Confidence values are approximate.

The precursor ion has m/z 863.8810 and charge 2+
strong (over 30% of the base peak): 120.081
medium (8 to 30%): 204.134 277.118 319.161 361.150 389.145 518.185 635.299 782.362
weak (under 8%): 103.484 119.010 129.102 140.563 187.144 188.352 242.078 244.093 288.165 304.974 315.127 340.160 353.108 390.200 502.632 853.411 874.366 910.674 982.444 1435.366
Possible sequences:
1) SN(-nh3)GFELNEAFGSTADGK | 70%
2) something else | 30%
Identified fragments: 120.081 = immonium F; 129.102 = y1-H2O; 204.134 = y2; 242.078 = b3; 244.093 = int(NE); 277.118 = int(FE); 315.127 = int(NEA); 319.161 = y3; 361.150 = a4; 389.145 = b4; 390.200 = y4; 518.185 = b5; 635.299 = y7; 782.362 = y8; 853.411 = y9; 874.366 = b8; 982.444 = y10

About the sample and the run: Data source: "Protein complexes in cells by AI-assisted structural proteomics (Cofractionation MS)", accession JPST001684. Biological source: Bacillus subtilis subsp. subtilis str. 168. Cleavage enzyme: trypsin. The instrument in this experiment was Q Exactive.